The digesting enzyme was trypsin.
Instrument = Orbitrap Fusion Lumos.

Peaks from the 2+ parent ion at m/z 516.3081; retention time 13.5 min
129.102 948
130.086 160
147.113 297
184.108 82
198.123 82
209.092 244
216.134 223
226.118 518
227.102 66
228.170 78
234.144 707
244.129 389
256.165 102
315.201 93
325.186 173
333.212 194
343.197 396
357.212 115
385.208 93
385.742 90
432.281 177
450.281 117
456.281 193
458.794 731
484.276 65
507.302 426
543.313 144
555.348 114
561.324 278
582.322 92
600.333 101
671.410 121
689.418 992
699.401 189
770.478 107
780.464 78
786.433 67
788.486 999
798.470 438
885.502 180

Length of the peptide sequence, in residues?
9 residues long.

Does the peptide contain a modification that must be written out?
No.

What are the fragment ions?
147.11 -> y1 | 234.14 -> y2 | 333.21 -> y3 | 432.28 -> y4 | 561.32 -> y5 | 689.42 -> y6 | 788.49 -> y7 | 458.79 -> y8(2+) | 244.13 -> b2 | 343.20 -> b3 | 600.33 -> b5 | 699.40 -> b6 | 798.47 -> b7 | 885.50 -> b8 | 129.10 -> y1-H2O | 130.09 -> y1-NH3 | 543.31 -> y5-H2O | 671.41 -> y6-H2O | 770.48 -> y7-H2O | 385.74 -> y7-H2O(2+) | 450.28 -> y8-NH3(2+) | 226.12 -> b2-H2O | 227.10 -> b2-NH3 | 325.19 -> b3-H2O | 582.32 -> b5-H2O | 780.46 -> b7-H2O | 216.13 -> a2 | 315.20 -> a3 | 507.30 -> p-H2O(2+) | 228.17 -> int. KV | 357.21 -> int. VKE | 456.28 -> int. VKEV

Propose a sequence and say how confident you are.
- DKVKEVVSK, 99%

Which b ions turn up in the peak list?
b2, b3, b5, b6, b7 and b8.

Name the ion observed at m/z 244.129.
Peak at m/z 244.129, assigned b2: the first 2 residues (DK), charge 1+.